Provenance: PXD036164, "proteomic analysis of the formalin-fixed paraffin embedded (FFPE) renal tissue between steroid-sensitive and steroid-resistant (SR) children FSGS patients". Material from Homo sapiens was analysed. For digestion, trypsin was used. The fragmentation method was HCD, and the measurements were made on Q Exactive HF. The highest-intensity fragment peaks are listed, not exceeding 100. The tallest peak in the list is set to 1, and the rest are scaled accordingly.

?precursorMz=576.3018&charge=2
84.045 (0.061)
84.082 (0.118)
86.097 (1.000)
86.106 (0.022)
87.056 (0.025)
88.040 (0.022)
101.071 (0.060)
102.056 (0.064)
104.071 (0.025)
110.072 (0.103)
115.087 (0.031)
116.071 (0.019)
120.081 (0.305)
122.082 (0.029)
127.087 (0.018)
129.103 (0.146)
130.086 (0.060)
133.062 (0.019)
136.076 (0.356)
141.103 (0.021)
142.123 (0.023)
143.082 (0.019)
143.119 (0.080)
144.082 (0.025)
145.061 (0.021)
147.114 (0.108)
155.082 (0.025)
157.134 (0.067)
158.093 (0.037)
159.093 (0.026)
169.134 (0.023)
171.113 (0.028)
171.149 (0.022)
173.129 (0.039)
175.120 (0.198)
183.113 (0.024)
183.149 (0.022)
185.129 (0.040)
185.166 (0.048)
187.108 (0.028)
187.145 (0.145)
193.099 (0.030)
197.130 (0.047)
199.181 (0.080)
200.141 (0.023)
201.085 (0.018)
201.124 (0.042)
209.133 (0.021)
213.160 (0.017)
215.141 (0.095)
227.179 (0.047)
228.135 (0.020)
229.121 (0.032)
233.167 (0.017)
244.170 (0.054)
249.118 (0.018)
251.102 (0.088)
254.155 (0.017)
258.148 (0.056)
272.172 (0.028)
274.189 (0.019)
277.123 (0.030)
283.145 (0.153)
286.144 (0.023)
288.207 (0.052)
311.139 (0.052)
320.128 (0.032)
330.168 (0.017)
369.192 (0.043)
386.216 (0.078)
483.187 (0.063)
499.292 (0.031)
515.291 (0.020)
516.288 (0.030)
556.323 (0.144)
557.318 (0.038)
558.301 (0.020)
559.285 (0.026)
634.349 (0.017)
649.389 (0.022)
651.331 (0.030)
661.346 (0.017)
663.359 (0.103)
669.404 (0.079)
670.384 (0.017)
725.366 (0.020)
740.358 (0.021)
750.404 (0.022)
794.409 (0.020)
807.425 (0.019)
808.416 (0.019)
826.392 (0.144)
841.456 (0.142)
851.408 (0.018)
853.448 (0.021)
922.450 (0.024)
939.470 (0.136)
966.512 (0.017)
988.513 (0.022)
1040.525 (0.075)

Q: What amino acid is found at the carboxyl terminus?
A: R (arginine).

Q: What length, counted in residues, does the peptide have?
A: Length: 9 residues.

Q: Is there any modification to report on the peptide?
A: Yes, it has carbamidomethylation on D3.

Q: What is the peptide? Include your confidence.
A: YFD[Carbamidomethyl]LGLPNR
Reliability: 0.90
Not ruled out: none

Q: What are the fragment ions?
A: 86.097 imm. L/I, 87.056 imm. N, 120.081 imm. F, 136.076 imm. Y, 143.119 int(LG-CO), 158.093 y1-NH3, 171.113 int(LG), 175.120 y1, 283.145 a2, 311.139 b2, 369.192 y3-NH3, 386.216 y3, 483.187 b3, 499.292 y4, 556.323 y5, 669.404 y6, 841.456 y7, 988.513 y8

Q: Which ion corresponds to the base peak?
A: m/z 86.097 corresponds to imm. L/I, i.e. the immonium ion of leucine or isoleucine.

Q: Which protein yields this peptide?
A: Isocitrate dehydrogenase [NADP], mitochondrial (IDH2, P48735), residues 81 to 89.

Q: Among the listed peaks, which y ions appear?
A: y1, y3, y4, y5, y6, y7 and y8.

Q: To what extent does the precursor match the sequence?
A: The m/z should be 576.2958 in theory, so the error is +10.4 ppm.